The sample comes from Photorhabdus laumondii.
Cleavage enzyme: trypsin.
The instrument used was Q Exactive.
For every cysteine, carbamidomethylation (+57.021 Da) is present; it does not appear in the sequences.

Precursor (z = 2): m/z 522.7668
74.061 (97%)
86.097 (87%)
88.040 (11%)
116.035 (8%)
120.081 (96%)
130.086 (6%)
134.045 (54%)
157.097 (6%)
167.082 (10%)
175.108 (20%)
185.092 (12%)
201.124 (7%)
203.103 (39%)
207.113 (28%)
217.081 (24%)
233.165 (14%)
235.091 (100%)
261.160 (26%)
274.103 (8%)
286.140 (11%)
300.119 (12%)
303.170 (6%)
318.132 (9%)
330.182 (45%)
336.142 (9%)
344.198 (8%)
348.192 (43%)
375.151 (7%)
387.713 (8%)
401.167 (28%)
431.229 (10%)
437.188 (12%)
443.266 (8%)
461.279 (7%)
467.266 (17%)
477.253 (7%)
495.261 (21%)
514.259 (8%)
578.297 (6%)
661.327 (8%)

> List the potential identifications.
1. FSLFITTTD (prob. 99%)

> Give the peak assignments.
74.061 = imm T, 86.097 = imm L/I, 88.040 = imm D, 116.035 = y1-H2O, 120.081 = imm F, 134.045 = y1, 175.108 = internal TT-CO, 185.092 = internal TT-H2O, 201.124 = internal SL, 203.103 = internal TT, 207.113 = a2, 217.081 = y2-H2O, 233.165 = internal LF-CO, 235.091 = y2, 261.160 = internal LF, 318.132 = y3-H2O, 330.182 = b3-H2O, 336.142 = y3, 348.192 = b3, 437.188 = y4, 461.279 = internal SLFI, 467.266 = a4, 477.253 = b4-H2O, 495.261 = b4

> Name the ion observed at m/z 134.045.
The ion y1 accounts for m/z 134.045: the last residue (D), charge 1+.

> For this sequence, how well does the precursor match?
The m/z should be 522.7660 in theory, so the error is +1.5 ppm.